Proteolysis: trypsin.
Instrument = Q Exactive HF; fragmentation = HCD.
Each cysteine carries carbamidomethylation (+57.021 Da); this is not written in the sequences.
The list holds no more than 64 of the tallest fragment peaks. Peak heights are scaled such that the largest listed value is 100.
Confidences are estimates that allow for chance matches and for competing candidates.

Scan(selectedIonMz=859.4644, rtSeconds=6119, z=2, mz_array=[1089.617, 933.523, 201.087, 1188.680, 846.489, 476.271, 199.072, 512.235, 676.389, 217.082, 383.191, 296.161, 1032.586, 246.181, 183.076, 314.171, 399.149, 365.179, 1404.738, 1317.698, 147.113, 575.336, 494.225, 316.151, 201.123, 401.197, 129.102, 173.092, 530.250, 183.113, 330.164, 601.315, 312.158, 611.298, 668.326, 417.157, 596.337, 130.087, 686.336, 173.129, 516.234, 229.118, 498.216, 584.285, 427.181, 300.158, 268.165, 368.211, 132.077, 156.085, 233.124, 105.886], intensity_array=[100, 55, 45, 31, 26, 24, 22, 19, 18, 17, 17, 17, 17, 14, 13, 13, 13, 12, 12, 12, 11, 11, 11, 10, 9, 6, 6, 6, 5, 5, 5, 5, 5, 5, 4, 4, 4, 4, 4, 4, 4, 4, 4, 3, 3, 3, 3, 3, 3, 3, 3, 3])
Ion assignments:
  129.102 y1-H2O
  130.087 y1-NH3
  147.113 y1
  199.072 b2-H2O
  217.082 b2
  246.181 y2
  312.158 b3-H2O
  330.164 b3
  383.191 b4-H2O
  401.197 b4
  476.271 y4
  498.216 b5-H2O
  516.234 b5
  575.336 y5
  676.389 y6
  846.489 y8
Ranking:
* ESLADVGVTGLTVTEVK, 0.99
Modified residues: none
Calculated monoisotopic mass: 1716.9145 Da
Precursor error: -0.2 ppm
Share of listed intensity explained: 29%
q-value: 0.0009
Precursor neutral mass: 1716.914 Da
Residues whose order the peaks leave open: E1-S2, V6-T9, G10-L11, T14-E15